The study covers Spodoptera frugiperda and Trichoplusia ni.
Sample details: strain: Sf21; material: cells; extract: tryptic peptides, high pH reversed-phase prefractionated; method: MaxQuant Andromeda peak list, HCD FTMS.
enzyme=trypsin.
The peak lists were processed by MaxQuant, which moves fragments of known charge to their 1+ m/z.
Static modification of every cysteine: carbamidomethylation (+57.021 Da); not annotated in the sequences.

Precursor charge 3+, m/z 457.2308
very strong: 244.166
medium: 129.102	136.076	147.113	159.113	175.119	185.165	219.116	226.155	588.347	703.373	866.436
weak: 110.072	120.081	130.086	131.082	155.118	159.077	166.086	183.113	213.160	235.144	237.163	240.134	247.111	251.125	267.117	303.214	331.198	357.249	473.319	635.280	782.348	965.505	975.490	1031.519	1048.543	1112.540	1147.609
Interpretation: ASVM[+15.9949]VYDDGLKR
Est. probability: 99%
Other candidates: none in contention
Modifications: oxidation on M4
Chemical formula: C58H96N16O20S
Calculated monoisotopic mass: 1368.6708 Da
Precursor error: -0.1 ppm
Explained intensity: 24%
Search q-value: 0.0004
Precursor neutral mass: 1368.671 Da
Peak assignments:
| m/z | ion |
|---|---|
| 131.082 | a2 |
| 136.076 | imm. Y |
| 159.077 | b2 |
| 175.119 | y1 |
| 237.163 | y4++ |
| 240.134 | b3-H2O |
| 303.214 | y2 |
| 473.319 | y4 |
| 588.347 | y5 |
| 703.373 | y6 |
| 866.436 | y7 |
| 965.505 | y8 |
| 1048.543 | y9-CH4SO |
| 1112.540 | y9 |
| 1147.609 | y10-CH4SO |